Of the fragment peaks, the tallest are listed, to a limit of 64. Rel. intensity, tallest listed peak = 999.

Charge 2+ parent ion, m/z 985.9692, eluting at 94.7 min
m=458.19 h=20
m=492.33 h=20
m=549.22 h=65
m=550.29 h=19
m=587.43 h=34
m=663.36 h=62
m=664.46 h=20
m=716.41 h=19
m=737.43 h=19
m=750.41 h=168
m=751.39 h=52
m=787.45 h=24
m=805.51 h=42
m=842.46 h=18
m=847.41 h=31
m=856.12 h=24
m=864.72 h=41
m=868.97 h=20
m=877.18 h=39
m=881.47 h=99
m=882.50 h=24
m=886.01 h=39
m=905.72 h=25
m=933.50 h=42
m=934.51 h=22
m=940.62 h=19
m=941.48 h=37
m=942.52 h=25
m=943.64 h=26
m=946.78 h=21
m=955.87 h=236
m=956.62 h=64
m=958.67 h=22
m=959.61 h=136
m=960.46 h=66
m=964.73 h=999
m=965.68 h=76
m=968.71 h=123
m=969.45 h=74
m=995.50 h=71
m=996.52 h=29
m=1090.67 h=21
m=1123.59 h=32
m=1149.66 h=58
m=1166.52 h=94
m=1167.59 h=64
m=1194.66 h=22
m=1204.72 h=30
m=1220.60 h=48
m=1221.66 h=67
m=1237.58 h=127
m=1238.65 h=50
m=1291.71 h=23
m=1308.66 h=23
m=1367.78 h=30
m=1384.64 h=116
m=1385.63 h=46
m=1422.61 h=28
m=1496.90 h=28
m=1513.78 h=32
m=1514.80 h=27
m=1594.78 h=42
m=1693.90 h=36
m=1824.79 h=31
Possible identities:
* VTSGLEFAK[+43.0058]NMSNGDVMK	90%
PTMs: carbamylation on K9
Elemental formula: C82H135N23O29S2
Theoretical neutral mass: 1969.9237 Da
Precursor mass error: +0.1 ppm
Intensity explained: 47%
Backbone bonds with an ion: 14 of 17
Protein: Peptidyl-prolyl cis-trans isomerase B (ppiB, P35137)
Position in protein: 120-137
Protein's organism: Bacillus subtilis
Measured neutral mass: 1969.924 Da
Stretches of unproven order: V1-T2, S3-L5
Peak identities: y4 = 492.33, y5 = 549.22, y6 = 663.36, y7 = 750.41, y8 = 881.47, y9 = 995.50, y10 = 1166.52, y11 = 1237.58, y12 = 1384.64, y13 = 1513.78, y16++ = 886.01, b6 = 587.43, b8 = 805.51, b10 = 1090.67, b11 = 1221.66, b12 = 1308.66, b13 = 1422.61, b15 = 1594.78, b16 = 1693.90, b17 = 1824.79, y11-NH3 = 1220.60, b7-H2O = 716.41, b8-H2O = 787.45, b9-H2O = 958.67, b9-NH3 = 959.61, b11-NH3 = 1204.72, b12-NH3 = 1291.71, y5 isotope = 550.29, y6 isotope = 664.46, y7 isotope = 751.39, y8 isotope = 882.50, b9-NH3 isotope = 960.46, y9 isotope = 996.52, y10 isotope = 1167.59, y11 isotope = 1238.65, y12 isotope = 1385.63, y13 isotope = 1514.80

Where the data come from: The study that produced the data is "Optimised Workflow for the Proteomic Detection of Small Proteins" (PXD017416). Taxon: Bacillus subtilis subsp. subtilis str. 168. Recorded for this sample: strain: 168 trp+; material: cells; extract: Lys-C digest; method: LTQ Orbitrap Elite, CID. Ions fragmented via CID. MS2 resolution: low (0.5 m/z tolerance).